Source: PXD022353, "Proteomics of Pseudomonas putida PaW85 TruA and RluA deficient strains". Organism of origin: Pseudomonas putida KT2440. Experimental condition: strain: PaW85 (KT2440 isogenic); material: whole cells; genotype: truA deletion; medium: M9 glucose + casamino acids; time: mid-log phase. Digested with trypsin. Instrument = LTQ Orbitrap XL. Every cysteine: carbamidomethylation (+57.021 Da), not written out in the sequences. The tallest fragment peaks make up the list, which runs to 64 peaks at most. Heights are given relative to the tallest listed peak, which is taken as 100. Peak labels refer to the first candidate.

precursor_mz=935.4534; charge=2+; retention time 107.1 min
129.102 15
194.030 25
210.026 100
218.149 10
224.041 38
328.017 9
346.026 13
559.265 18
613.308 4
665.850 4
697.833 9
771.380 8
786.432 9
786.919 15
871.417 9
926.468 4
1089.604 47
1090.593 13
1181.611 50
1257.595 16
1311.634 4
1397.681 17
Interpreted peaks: {"559.265": "y5", "1257.595": "y12", "129.102": "y1-H2O", "218.149": "y2", "697.833": "y13(2+)", "871.417": "y8", "771.380": "b8", "1311.634": "b13", "613.308": "b6"}
Peptide call: AAVSFHGTLDTPNPEDAK [very likely]
Modified residues: none; Elemental formula: C81H124N22O29; Calculated monoisotopic mass: 1868.8905 Da; Precursor mass error: +1.0 ppm; Bond coverage: 6 of 17; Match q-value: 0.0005; Protein match: Dienelactone hydrolase family protein (PP_4178, Q88FC0); Residues the ladder does not order: A1-F5, G7-T8, L9-D10, T11-N13, P14-D16, A17-K18